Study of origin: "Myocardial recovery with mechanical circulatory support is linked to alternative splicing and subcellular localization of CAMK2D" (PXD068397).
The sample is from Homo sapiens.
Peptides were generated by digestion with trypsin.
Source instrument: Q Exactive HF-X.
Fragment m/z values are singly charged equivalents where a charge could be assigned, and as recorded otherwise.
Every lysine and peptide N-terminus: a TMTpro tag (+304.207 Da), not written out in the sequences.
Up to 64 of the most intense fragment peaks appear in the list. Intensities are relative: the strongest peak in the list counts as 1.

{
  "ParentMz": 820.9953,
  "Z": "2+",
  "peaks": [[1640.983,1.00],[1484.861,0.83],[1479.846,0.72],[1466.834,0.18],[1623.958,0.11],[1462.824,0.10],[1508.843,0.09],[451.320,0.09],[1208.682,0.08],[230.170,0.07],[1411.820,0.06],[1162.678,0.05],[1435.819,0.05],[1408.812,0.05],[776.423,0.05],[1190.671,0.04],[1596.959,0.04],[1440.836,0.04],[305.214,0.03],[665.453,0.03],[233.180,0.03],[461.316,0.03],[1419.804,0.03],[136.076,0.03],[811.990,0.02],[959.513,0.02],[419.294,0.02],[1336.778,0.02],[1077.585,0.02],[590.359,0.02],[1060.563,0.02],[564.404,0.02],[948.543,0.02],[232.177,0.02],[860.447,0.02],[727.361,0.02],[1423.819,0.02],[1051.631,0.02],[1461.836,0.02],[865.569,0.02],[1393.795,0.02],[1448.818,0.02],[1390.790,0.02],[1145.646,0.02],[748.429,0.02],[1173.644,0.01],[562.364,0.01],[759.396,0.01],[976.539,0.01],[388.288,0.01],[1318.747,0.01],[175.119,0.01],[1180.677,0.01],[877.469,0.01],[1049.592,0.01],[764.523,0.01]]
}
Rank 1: REGETVTLK
Match confidence: 90%
Mass error: +0.4 ppm
Matched intensity: 38%
Bond coverage: 7 of 8
Protein: Myomesin-2 (MYOM2, P54296)
Organism: Homo sapiens
Residues whose order the peaks leave open: G3-E4
Peaks accounted for: 305.214 (tag ion), 451.320 (y1), 461.316 (b1), 562.364 (a2), 564.404 (y2), 590.359 (b2), 665.453 (y3), 748.429 (a4), 759.396 (b4-NH3), 764.523 (y4), 776.423 (b4), 811.990 (precursor-H2O++), 860.447 (b5-NH3), 865.569 (y5), 877.469 (b5), 948.543 (a6), 959.513 (b6-NH3), 976.539 (b6), 1049.592 (a7), 1051.631 (y7), 1060.563 (b7-NH3), 1077.585 (b7), 1162.678 (a8), 1173.644 (b8-NH3), 1180.677 (y8), 1190.671 (b8), 1640.983 (precursor)